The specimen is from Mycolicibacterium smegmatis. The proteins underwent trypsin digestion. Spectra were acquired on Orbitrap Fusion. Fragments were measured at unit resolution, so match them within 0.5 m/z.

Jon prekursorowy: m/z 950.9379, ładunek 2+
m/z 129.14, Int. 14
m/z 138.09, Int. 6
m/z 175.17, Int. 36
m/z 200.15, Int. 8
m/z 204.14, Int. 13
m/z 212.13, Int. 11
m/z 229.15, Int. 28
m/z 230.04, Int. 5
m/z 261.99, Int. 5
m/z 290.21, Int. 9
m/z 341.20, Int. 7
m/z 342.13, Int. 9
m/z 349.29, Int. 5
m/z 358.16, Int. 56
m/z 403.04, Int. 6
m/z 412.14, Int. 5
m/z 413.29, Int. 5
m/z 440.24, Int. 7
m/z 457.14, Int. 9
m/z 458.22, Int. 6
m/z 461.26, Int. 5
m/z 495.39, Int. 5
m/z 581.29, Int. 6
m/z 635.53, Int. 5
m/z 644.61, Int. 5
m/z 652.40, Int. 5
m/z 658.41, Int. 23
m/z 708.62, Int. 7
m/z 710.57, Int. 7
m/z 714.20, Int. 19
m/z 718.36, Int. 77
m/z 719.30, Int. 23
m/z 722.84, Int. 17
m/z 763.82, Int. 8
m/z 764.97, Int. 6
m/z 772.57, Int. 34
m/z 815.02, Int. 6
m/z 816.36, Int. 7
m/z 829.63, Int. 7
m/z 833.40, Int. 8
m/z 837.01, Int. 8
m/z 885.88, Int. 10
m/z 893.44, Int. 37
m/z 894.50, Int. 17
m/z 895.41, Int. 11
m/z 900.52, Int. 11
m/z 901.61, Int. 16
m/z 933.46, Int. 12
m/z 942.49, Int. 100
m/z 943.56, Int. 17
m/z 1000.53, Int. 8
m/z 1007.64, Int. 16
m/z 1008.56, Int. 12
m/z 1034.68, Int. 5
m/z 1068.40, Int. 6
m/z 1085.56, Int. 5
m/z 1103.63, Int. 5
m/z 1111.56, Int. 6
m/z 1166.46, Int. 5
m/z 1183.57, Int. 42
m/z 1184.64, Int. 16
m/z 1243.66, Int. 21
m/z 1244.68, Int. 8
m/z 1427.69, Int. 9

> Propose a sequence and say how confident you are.
NNEVPGATERDHGYWR
Match probability: 99%

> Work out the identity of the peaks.
y1+ (175.17) | b2-NH3+ (212.13) | b2+ (229.15) | b3-NH3+ (341.20) | b3+ (358.16) | b4-NH3+ (440.24) | b4+ (457.14) | y4+ (581.29) | y5+ (718.36) | y5+ M+1 (719.30) | y12++ (722.84) | y13++ (772.57) | y6-NH3+ (816.36) | y6+ (833.40) | y14++ (837.01) | b10+ (1068.40) | b11-NH3+ (1166.46) | b11+ (1183.57) | b11+ M+1 (1184.64) | y12-NH3+ (1427.69)

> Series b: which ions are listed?
b2, b3, b4, b10 and b11.